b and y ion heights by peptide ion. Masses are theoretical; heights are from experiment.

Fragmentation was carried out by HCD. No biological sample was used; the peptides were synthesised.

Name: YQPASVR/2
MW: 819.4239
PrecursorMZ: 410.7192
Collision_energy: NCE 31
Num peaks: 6
175.12 7 y1+
265.16 13 y5++
292.13 10 b2+
361.22 4 y3+
432.26 6 y4+
529.31 100 y5+

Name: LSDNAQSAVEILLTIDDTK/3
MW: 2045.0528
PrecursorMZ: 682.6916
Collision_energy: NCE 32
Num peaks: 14
147.11 45 y1+
201.12 24 b2+
478.21 15 y4+
501.23 9 b5+
591.30 27 y5+
629.29 15 b6+
692.35 61 y6+
716.32 12 b7+
805.43 48 y7+
886.43 33 b9+
918.51 24 y8+
1015.47 100 b10+
1031.60 15 y9+
1128.55 39 b11+

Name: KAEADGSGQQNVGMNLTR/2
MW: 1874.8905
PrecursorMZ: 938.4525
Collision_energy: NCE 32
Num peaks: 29
175.12 33 y1+
200.14 12 b2+
276.17 15 y2+
329.18 26 b3+
389.25 11 y3+
400.22 16 b4+
503.29 20 y4+
515.25 51 b5+
634.33 14 y5+
659.30 9 b7+
691.36 100 y6+
716.32 9 b8+
790.42 29 y7+
844.38 16 b9+
874.41 6 y17++
904.47 41 y8+
972.44 8 b10+
1032.53 39 y9+
1086.48 10 b11+
1160.58 13 y10+
1185.55 15 b12+
1217.61 40 y11+
1304.64 20 y12+
1361.66 87 y13+
1373.61 6 b14+
1476.69 40 y14+
1547.72 34 y15+
1676.77 14 y16+
1747.80 19 y17+

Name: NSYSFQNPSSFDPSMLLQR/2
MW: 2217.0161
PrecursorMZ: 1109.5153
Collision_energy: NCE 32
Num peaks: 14
175.12 9 y1+
202.08 4 b2+
303.18 5 y2+
365.15 10 b3+
416.26 5 y3+
452.18 4 b4+
529.35 4 y4+
727.30 5 b6+
844.47 100 y7+
959.50 11 y8+
1106.57 10 y9+
1280.63 5 y11+
1377.68 62 y12+
1491.73 20 y13+

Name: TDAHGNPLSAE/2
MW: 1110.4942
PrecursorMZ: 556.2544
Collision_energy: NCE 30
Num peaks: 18
148.06 100 y1+
217.08 4 b2+
219.10 81 y2+
288.12 5 b3+
298.62 4 b6++
306.13 27 y3+
347.15 28 b7++
403.69 11 b8++
425.18 7 b4+
447.21 20 b9++
482.20 11 b5+
482.73 4 b10++
516.27 12 y5+
596.24 87 b6+
693.30 16 b7+
806.38 49 b8+
893.41 28 b9+
964.45 11 b10+

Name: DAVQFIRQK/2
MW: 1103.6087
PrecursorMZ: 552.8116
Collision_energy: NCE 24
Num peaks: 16
147.11 11 y1+
187.07 43 b2+
275.17 7 y2+
286.14 52 b3+
410.25 55 y6++
414.20 17 b4+
431.27 36 y3+
459.78 100 y7++
495.30 70 y8++
544.36 21 y4+
561.27 26 b5+
691.42 79 y5+
819.48 97 y6+
830.45 18 b7+
918.55 11 y7+
958.51 14 b8+

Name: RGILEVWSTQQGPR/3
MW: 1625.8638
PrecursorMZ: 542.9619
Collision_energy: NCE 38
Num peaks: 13
175.12 24 y1+
272.17 10 y2+
327.21 8 b3+
329.19 21 y3+
440.30 18 b4+
457.25 22 y4+
569.34 100 b5+
585.31 16 y5+
668.41 50 b6+
686.36 29 y6+
773.39 61 y7+
854.49 11 b7+
959.47 18 y8+

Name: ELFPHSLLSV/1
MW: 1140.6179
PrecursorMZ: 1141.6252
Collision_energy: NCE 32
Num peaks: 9
243.13 16 b2+
624.31 33 b5+
655.38 23 y6+
711.35 58 b6+
752.43 100 y7+
824.43 55 b7+
899.50 21 y8+
937.51 64 b8+
1024.55 19 b9+

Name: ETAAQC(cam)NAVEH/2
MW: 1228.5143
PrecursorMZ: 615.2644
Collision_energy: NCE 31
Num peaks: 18
156.08 42 y1+
231.10 38 b2+
285.12 42 y2+
302.13 35 b3+
365.15 2 y6++
373.17 15 b4+
384.19 28 y3+
429.18 22 y7++
455.22 22 y4+
464.70 11 y8++
500.22 10 y9++
501.23 5 b5+
550.74 3 y10++
569.27 28 y5+
729.30 100 y6+
857.36 45 y7+
928.39 56 y8+
999.43 45 y9+

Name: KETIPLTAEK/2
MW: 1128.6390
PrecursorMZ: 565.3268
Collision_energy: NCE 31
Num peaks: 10
147.11 9 y1+
258.14 19 b2+
448.24 17 y4+
472.28 12 b4+
561.32 6 y5+
658.38 100 y6+
771.46 12 y7+
872.51 51 y8+
983.54 12 b9+
1001.55 46 y9+